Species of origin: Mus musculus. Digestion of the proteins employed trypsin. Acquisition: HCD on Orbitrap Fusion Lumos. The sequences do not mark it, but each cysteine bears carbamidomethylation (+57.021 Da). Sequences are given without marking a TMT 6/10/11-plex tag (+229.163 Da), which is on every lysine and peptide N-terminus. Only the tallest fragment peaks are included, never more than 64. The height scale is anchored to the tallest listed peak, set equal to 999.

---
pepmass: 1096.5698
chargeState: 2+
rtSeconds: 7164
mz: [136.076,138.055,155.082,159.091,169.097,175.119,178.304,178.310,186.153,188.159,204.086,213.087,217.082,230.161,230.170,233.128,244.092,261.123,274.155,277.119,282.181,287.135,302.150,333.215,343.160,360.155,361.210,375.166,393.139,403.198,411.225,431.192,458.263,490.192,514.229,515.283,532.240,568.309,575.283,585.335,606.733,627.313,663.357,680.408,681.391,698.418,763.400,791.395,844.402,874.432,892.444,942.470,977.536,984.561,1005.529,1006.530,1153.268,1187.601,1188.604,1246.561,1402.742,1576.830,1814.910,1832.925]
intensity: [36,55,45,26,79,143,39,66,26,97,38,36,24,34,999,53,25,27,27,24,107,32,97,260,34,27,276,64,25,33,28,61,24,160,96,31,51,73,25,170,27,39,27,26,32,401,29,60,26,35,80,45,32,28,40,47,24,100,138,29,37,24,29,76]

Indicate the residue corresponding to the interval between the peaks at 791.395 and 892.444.
The gap amounts to 101.049; the matching residue is threonine (T) at residue mass 101.048.

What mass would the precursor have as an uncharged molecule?
Taking the proton mass 1.00728 off the m/z and then multiplying by 2 gives 2191.125 Da.

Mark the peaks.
[(136.076, "Y immonium"), (175.119, "y1+"), (230.170, "cleaved tag"), (282.181, "int(LPA)"), (287.135, "y2-NH3+"), (302.150, "int(PGF)"), (333.215, "a1+"), (343.160, "int(NDL)"), (361.210, "b1+"), (375.166, "int(PYN)"), (393.139, "int(YND)"), (411.225, "int(PALE)"), (431.192, "int(PGFE)"), (458.263, "b2+"), (490.192, "int(PYND)"), (515.283, "b3+"), (532.240, "int(PGFET)"), (568.309, "y5-NH3+"), (585.335, "y5+"), (680.408, "y6-H2O+"), (681.391, "y6-NH3+"), (698.418, "y6+"), (763.400, "a5+"), (791.395, "b5+"), (874.432, "b6-H2O+"), (892.444, "b6+"), (977.536, "a7+"), (1005.529, "b7+"), (1006.530, "b7+ M+1"), (1187.601, "y10+"), (1188.604, "y10+ M+1")]

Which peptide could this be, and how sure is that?
MPGFETIPYNDLPALER
Estimated confidence: 0.99

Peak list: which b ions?
b1, b2, b3, b5, b6 and b7.

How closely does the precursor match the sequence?
Theoretical m/z = 1096.5666, thus error = +2.9 ppm.

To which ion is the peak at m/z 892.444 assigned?
The ion b6+ accounts for m/z 892.444: the first 6 residues (MPGFET), charge 1+.